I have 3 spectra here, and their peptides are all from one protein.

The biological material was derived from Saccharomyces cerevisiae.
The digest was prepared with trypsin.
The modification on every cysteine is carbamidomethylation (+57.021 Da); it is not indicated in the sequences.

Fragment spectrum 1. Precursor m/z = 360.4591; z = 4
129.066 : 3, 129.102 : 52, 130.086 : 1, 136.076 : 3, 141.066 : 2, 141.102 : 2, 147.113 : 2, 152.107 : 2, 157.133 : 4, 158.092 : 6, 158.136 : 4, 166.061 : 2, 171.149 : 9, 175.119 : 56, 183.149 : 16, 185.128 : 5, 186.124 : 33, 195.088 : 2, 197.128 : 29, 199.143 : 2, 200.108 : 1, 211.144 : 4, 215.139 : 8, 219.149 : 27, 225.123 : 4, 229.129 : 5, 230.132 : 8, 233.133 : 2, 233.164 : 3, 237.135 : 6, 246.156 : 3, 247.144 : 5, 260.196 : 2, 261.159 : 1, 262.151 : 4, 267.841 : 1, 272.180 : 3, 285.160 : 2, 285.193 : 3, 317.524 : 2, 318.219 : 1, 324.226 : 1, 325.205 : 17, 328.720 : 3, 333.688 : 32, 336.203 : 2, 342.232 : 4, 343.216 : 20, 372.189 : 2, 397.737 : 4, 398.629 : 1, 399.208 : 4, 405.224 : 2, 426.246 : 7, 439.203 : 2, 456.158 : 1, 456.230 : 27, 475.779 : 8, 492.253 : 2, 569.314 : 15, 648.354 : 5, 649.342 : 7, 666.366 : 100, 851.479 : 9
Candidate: ELFVVGKPIGHSR [high, 99%]
Labelled peaks: y1-NH3 = 158.092; internal-VV-CO = 171.149; y1 = 175.119; internal-PI-CO = 183.149; internal-GK = 186.124; internal-GH = 195.088; internal-VV = 199.143; y3^2 = 200.108; internal-PI = 211.144; a2 = 215.139; internal-FV-CO = 219.149; b2-H2O = 225.123; internal-LF-CO = 233.164; internal-FV = 247.144; internal-LF = 261.159; y2 = 262.151; y5^2 = 285.160; internal-VGK = 285.193; y9^3 = 317.524; y6^2 = 333.688; b3-H2O = 372.189; y7^2 = 397.737; y3 = 399.208; internal-PIGH = 405.224; y8^2 = 426.246; y4-NH3 = 439.203; y4 = 456.230; y9^2 = 475.779; internal-PIGHS = 492.253; y5 = 569.314; y6-H2O = 648.354; y6-NH3 = 649.342; y6 = 666.366; y8 = 851.479

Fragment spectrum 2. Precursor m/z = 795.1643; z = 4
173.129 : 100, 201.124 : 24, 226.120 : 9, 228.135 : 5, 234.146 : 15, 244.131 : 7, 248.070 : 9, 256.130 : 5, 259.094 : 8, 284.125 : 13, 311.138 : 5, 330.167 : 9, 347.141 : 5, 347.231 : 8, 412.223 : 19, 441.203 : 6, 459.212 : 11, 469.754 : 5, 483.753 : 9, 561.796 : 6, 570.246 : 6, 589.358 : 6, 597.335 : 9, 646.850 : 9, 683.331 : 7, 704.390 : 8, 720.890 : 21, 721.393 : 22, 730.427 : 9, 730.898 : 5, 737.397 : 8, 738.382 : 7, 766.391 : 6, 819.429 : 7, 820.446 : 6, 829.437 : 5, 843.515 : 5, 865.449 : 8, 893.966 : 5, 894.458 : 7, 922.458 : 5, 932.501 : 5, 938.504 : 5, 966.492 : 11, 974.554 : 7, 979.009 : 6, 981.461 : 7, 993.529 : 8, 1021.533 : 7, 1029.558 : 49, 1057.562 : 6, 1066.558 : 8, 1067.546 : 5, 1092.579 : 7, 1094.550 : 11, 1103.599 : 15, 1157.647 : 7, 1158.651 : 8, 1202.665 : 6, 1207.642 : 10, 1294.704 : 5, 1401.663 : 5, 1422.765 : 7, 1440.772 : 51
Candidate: SIEEIKEHVGVAVSCVPADKPLDDELLSK [high, 99%]
Labelled peaks: a2 = 173.129; b2 = 201.124; internal-GVA = 228.135; y2 = 234.146; internal-DK = 244.131; internal-SC = 248.070; internal-EE = 259.094; internal-PAD = 284.125; b3 = 330.167; internal-VSC = 347.141; y3 = 347.231; internal-PADK = 412.223; b4-H2O = 441.203; b4 = 459.212; b8^2 = 483.753; b10^2 = 561.796; internal-PLDDE = 570.246; y5 = 589.358; b12^2 = 646.850; internal-PLDDEL = 683.331; y6 = 704.390; y13^2 = 720.890; y13^2+i = 721.393; b14-H2O^2 = 730.898; y7 = 819.429; b7 = 829.437; y16^2 = 893.966; y8 = 932.501; a8 = 938.504; b8 = 966.492; y18^2 = 979.009; y9 = 1029.558; b20-NH3^2 = 1066.558; y10 = 1157.647; y10+i = 1158.651; y24-H2O^2 = 1294.704; y13-H2O = 1422.765; y13 = 1440.772

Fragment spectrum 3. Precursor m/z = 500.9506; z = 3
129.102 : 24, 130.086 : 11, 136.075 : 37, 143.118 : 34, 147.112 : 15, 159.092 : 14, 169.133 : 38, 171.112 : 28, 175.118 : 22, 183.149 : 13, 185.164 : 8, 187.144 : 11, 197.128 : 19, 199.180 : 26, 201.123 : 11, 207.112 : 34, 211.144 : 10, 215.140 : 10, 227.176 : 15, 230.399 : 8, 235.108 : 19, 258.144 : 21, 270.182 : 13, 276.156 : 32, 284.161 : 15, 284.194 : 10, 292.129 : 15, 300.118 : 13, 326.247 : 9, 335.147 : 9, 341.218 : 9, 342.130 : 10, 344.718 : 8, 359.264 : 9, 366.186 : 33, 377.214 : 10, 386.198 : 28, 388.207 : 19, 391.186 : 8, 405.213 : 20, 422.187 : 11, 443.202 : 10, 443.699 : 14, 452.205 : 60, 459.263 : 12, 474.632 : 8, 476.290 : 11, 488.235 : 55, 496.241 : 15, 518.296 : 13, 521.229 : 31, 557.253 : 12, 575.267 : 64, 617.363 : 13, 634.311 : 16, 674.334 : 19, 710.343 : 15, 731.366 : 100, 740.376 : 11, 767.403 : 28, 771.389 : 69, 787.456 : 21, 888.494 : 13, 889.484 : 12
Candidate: ILVAYGLPVSPDEK [high, 99%]
Labelled peaks: y1-H2O = 129.102; y1-NH3 = 130.086; imm. Y = 136.075; y1 = 147.112; a2 = 199.180; b2 = 227.176; y2-H2O = 258.144; y2 = 276.156; internal-PVS = 284.161; internal-AYG = 292.129; internal-SPD = 300.118; b3 = 326.247; internal-PDE = 342.130; y7^2 = 386.198; y3 = 391.186; internal-AYGL = 405.213; y4 = 488.235; internal-PVSPD = 496.241; y5-H2O = 557.253; y5 = 575.267; b6 = 617.363; y6 = 674.334; y7 = 771.389

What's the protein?
Pentafunctional AROM polypeptide (ARO1, P08566).